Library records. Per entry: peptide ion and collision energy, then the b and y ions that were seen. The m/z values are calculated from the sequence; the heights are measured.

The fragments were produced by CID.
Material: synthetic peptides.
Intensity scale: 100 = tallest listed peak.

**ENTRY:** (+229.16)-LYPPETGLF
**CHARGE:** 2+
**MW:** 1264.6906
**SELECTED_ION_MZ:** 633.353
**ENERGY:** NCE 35
mass,Abundance (%),annotation
279.170,11,y2
336.192,6,y3
343.254,6,b1
437.239,33,y4
506.318,100,b2
603.370,11,b3
760.388,94,y7
829.466,50,b5
923.451,6,y8
930.513,17,b6
987.535,72,b7
1100.619,11,b8

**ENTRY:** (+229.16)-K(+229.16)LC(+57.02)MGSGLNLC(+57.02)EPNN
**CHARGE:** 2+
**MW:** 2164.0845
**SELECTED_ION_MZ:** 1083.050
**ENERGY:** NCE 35
mass,Abundance (%),annotation
344.156,4,y3
587.428,3,b1
596.833,2,b7++
633.230,1,y5
700.512,2,b2
710.396,12,b9++
746.314,1,y6
766.938,14,b10++
846.954,20,b11++
860.357,2,y7
911.475,100,b12++
960.001,4,b13++
991.583,6,b4
1017.023,15,b14++
1030.462,2,y9
1048.605,3,b5
1135.637,4,b6
1192.658,2,b7
1305.556,10,y12
1419.785,7,b9
1532.869,10,b10
1692.900,5,b11
1821.943,14,b12

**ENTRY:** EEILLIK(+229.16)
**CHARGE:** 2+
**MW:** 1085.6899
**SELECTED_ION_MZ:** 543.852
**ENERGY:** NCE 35
mass,Abundance (%),annotation
376.276,60,y1
479.331,3,y6++
485.261,13,b4
489.360,100,y2
598.345,51,b5
602.444,12,y3
711.429,60,b6

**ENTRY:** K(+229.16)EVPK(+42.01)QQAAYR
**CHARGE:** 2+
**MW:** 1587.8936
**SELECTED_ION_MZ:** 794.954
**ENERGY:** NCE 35
mass,Abundance (%),annotation
304.661,1,y5++
338.182,6,y2
409.219,5,y3
480.257,13,y4
487.308,74,b2
491.300,2,b6++
502.270,3,y8++
555.329,4,b7++
586.376,87,b3
590.848,22,b8++
608.315,13,y5
616.325,2,y10++
626.367,9,b9++
683.429,5,b4
707.898,56,b10++
736.374,12,y6
853.534,15,b5
906.479,10,y7
981.593,14,b6
1003.532,100,y8
1102.600,51,y9
1109.652,11,b7
1180.689,13,b8
1231.643,4,y10
1251.726,10,b9
1414.789,24,b10

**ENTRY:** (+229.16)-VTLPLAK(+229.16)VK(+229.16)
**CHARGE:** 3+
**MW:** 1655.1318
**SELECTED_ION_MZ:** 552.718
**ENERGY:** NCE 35
mass,Abundance (%),annotation
329.239,21,b1
376.276,27,y1
416.805,12,y3++
430.286,19,b2
452.323,15,y4++
475.344,21,y2
508.865,4,y5++
543.370,25,b3
557.392,40,y6++
591.405,27,b7++
613.934,27,y7++
640.423,21,b4
664.458,100,y8++
753.507,8,b5
824.544,4,b6
832.602,6,y3
903.639,8,y4
1016.723,2,y5
1113.776,12,y6

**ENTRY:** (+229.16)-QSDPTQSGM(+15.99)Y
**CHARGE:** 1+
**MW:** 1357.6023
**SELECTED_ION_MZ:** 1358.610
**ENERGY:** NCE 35
mass,Abundance (%),annotation
445.261,4,b2
560.288,100,b3
601.229,1,y5
657.341,1,b4
758.388,9,b5
799.329,27,y7
886.447,28,b6
914.356,2,y8
973.479,23,b7
1001.388,3,y9
1030.500,13,b8
1177.536,23,b9

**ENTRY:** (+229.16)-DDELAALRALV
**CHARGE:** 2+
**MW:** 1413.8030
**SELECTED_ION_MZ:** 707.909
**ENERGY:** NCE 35
mass,Abundance (%),annotation
345.197,27,b1
458.309,6,y4
460.224,92,b2
535.814,2,y10++
557.309,77,b8++
571.393,11,y5
589.267,52,b3
592.827,33,b9++
642.430,16,y6
649.369,64,b10++
713.467,17,y7
773.388,50,b5
826.551,50,y8
844.425,73,b6
955.594,100,y9
957.509,27,b7
1070.620,41,y10